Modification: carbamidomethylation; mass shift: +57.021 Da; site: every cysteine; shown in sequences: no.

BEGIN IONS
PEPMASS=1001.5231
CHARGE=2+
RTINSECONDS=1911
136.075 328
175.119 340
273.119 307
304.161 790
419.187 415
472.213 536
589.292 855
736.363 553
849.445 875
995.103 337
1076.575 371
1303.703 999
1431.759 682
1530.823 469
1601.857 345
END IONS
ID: GASGQAVQNLNILFGLDER - 0.99
PTMs: none | Monoisotopic mass: 2001.0280 Da | Error: +1.8 ppm | Backbone bonds with an ion: 12 of 18 | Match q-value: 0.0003
Peak assignments: 175.119 y_1, 273.119 b_4, 304.161 y_2, 419.187 y_3, 472.213 b_6, 589.292 y_5, 736.363 y_6, 849.445 y_7, 1076.575 y_9, 1303.703 y_11, 1431.759 y_12, 1530.823 y_13, 1601.857 y_14

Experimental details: The sample: material: biological traces on historical clothing; extract: SDS-PAGE single band, trypsin digest. Enzymatic digestion was performed using trypsin. Mass spectrometer: Orbitrap Astral.